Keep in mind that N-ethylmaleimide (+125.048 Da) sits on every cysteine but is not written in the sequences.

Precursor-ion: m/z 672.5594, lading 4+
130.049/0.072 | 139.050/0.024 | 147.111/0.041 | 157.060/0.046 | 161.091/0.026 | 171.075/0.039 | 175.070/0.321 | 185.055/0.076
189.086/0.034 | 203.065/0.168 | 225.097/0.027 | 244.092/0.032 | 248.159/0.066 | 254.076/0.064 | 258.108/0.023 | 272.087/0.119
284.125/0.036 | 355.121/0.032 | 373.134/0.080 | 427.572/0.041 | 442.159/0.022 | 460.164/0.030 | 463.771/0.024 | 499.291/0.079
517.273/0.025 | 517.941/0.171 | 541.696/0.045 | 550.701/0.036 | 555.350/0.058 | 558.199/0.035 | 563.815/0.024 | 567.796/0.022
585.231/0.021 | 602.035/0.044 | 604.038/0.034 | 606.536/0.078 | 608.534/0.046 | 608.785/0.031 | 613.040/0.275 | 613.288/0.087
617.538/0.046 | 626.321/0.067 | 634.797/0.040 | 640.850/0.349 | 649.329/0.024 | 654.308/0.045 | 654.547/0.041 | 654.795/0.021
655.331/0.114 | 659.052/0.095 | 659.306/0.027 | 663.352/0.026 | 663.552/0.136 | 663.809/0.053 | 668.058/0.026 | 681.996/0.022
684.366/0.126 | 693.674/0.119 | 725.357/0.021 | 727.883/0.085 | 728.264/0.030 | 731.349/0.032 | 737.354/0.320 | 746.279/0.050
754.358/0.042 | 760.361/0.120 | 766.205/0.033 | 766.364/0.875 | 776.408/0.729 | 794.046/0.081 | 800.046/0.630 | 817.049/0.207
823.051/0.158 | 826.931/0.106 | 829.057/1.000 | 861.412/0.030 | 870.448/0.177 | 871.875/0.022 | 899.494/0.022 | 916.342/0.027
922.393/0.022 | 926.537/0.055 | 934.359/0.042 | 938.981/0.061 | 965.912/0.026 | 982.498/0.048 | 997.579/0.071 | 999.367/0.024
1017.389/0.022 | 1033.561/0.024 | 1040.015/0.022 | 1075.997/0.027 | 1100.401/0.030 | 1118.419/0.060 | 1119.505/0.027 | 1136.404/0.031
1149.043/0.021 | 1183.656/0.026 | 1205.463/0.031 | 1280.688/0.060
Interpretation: DSSTSMDSHSTPSSPGEASQRPPLTK
Confidence: 99%
Other contenders: none in contention
Theoretical neutral mass: 2686.2141 Da
Precursor mass error: -2.1 ppm
Matched intensity: 70%
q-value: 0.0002
Measured neutral mass: 2686.208 Da
Assigned peaks: y_1 (147.111); ST-CO internal (161.091); ST-H2O internal (171.075); a_2 (175.070); b_2-H2O (185.055); ST internal (189.086); b_2 (203.065); SH internal (225.097); y_2 (248.159); GEA internal (258.108); b_3-H2O (272.087); PGE internal (284.125); b_4-H2O (373.134); y_12³⁺ (427.572); b_5-H2O (460.164); y_8²⁺ (463.771); y_9²⁺ (499.291); y_15³⁺ (517.941); y_5 (555.350); y_10²⁺ (563.815); y_18³⁺ (626.321); y_12²⁺ (640.850); y_19³⁺ (655.331); parent-H2O⁴⁺ (668.058); y_13²⁺ (684.366); y_20³⁺ (693.674); y_14²⁺ (727.883); y_21³⁺ (737.354); y_22³⁺ (766.364); y_15²⁺ (776.408); y_23³⁺ (800.046); y_16²⁺ (826.931); y_24³⁺ (829.057); y_17²⁺ (870.448); y_8 (926.537); y_18²⁺ (938.981); y_19²⁺ (982.498); y_9 (997.579); y_20²⁺ (1040.015); b_11 (1136.404); y_22²⁺ (1149.043); y_11 (1183.656); y_12 (1280.688)

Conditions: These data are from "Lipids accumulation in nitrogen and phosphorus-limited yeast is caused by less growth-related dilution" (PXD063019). Species in the dataset: Yarrowia lipolytica and Rhodotorula toruloides. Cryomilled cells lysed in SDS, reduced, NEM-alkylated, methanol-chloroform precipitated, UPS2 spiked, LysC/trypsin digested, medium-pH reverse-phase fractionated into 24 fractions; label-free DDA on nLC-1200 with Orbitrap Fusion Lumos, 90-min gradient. Sample details: strain: IFO0880; material: cells; method: label-free data-dependent acquisition, Orbitrap Fusion Lumos. Proteolysis was carried out with trypsin. Tandem mass spectra were obtained by HCD.